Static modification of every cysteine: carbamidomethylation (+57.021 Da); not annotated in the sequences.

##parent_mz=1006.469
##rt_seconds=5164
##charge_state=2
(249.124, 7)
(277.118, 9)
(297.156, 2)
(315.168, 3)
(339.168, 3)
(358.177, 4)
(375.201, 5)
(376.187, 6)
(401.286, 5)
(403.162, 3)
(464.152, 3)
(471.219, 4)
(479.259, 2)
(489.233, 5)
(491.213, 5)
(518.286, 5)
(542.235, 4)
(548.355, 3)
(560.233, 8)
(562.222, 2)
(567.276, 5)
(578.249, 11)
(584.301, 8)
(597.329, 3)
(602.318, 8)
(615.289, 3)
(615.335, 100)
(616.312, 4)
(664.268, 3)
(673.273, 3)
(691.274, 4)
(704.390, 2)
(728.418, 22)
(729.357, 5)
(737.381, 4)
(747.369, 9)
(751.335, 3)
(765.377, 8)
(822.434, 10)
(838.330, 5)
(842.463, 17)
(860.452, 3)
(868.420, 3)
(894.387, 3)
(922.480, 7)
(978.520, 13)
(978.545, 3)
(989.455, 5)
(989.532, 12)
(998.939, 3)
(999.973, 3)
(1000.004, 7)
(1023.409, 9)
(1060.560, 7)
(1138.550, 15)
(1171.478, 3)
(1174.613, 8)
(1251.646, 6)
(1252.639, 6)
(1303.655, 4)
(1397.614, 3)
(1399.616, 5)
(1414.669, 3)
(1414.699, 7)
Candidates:
#1 EFVDSMENAFNIPELEK	almost certain
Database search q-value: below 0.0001
What each peak is:
249.124 a2
277.118 b2
358.177 b3-H2O
375.201 int. FNI
376.187 b3
491.213 b4
518.286 y4
560.233 b5-H2O
578.249 b5
597.329 y5-H2O
615.335 y5
691.274 b6-H2O
728.418 y6
838.330 b7
842.463 y7
868.420 y15++
989.532 y8
1023.409 b9
1060.560 y9
1174.613 y10
1303.655 y11
1397.614 b12

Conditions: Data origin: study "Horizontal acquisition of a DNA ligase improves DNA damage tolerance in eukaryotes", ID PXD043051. The sample originates from Adineta vaga. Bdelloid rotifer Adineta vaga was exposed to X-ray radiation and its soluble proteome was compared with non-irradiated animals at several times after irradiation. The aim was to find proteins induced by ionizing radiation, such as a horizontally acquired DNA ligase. The sample: material: whole animal soluble protein extract. The proteins had been digested by trypsin. Mass spectrometer: timsTOF Pro.